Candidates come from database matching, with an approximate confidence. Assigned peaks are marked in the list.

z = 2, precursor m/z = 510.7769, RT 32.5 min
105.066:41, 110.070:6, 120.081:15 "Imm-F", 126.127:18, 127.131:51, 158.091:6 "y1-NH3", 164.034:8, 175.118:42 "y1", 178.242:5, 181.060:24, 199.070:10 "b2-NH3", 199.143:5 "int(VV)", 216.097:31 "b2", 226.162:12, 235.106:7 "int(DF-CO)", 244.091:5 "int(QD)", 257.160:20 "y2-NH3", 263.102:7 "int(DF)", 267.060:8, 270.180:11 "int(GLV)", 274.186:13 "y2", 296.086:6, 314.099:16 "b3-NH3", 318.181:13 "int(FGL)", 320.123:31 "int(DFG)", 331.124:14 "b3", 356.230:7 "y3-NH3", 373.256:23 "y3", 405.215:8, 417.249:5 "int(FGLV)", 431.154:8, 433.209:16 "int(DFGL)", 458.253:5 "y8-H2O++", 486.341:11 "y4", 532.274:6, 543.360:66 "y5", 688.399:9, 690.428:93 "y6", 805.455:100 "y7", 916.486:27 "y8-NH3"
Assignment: SQDFGLVVR (99%)
Modified residues: none
Chemical formula: C45H73N13O14
Calculated monoisotopic mass: 1019.5400 Da
Precursor error: -0.7 ppm
Explained intensity: 74%
Cleavages seen: 7 of 8
Organism: Actinosynnema pretiosum
Stretches of unproven order: S1-Q2

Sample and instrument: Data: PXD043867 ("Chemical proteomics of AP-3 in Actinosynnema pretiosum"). In terms of species, the sample is from Actinosynnema pretiosum. The study asks which proteins of the ansamitocin P-3 (AP-3) producer Actinosynnema pretiosum bind its own product. Cell lysates were photo-crosslinked with an AP-3-derived diazirine-alkyne probe (QG-YNE) or a control probe lacking AP-3 (dead-YNE), enriched on streptavidin, and compared by TMT 2-plex in three assays with different UV exposure times. Recorded for this sample: strain: ATCC 31280; material: mycelium cell lysate; genotype: wild type; extract: photoaffinity probe pull-down, streptavidin enrichment; tmt mix: dead-YNE control probe (126) and QG-YNE AP-3 probe (127). Peptides were produced with trypsin as the protease. MS/MS on Orbitrap Fusion Lumos, fragmentation by HCD.